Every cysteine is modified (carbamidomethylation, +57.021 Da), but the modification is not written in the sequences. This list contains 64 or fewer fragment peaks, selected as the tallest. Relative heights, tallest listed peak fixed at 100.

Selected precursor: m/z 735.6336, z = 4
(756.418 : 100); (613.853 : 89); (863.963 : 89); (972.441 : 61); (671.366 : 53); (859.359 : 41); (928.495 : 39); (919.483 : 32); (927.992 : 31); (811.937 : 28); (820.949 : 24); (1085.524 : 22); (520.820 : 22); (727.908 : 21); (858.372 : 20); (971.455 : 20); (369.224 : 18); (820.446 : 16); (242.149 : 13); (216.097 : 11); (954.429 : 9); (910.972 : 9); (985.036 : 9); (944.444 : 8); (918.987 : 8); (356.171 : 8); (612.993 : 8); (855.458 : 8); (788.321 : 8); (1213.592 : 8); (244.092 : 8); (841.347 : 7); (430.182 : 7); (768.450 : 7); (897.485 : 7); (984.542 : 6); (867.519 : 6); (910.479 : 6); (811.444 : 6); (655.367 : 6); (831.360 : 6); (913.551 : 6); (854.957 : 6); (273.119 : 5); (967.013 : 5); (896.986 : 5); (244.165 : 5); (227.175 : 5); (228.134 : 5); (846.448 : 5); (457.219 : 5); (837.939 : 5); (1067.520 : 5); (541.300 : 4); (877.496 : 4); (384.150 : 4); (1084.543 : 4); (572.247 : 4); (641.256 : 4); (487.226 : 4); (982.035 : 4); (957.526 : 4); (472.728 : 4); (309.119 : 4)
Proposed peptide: FAHTN[Deamidated]SEALLQSQGIDGEGVVLFRPPR (prob. 0.98)
Theoretical neutral mass: 2938.4937 Da | Error: +3.9 ppm | Share of listed intensity explained: 85% | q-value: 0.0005 | Protein: Protein disulfide-isomerase (PDIA3, A0A671XUZ4) | Position in protein: 177-203 | Species: Sparus aurata | Neutral mass: 2938.505 Da | Order not fixed by the main ion series: F1-H3, S6-E7, G17-E18, G19-R24, P25-R27
Matched peaks:
369.224 → y3
520.820 → y9(2+)
613.853 → y11(2+)
671.366 → y12(2+)
727.908 → y13(2+)
756.418 → y14(2+)
820.446 → y15(2+)
863.963 → y16(2+)
927.992 → y17(2+)
984.542 → y18(2+)
356.171 → b3
457.219 → b4
572.247 → b5
788.321 → b7
859.359 → b8
430.182 → b8(2+)
972.441 → b9
1085.524 → b10
1213.592 → b11
655.367 → y5-NH3
768.450 → y6-NH3
867.519 → y7-NH3
811.444 → y15-H2O(2+)
811.937 → y15-NH3(2+)
854.957 → y16-H2O(2+)
855.458 → y16-NH3(2+)
918.987 → y17-H2O(2+)
919.483 → y17-NH3(2+)
841.347 → b8-H2O
954.429 → b9-H2O
1067.520 → b10-H2O
831.360 → a8
944.444 → a9
216.097 → int. QS
227.175 → int. LL
242.149 → int. LQ
244.092 → int. GEG
273.119 → int. SQG
820.949 → y15(2+) 13C
928.495 → y17(2+) 13C
985.036 → y18(2+) 13C

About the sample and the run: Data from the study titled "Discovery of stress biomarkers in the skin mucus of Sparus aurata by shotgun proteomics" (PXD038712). Source organism: Sparus aurata. Conditions of this sample: material: skin mucus; treatment: hypoxia. The digestion used trypsin. The instrument was Q Exactive.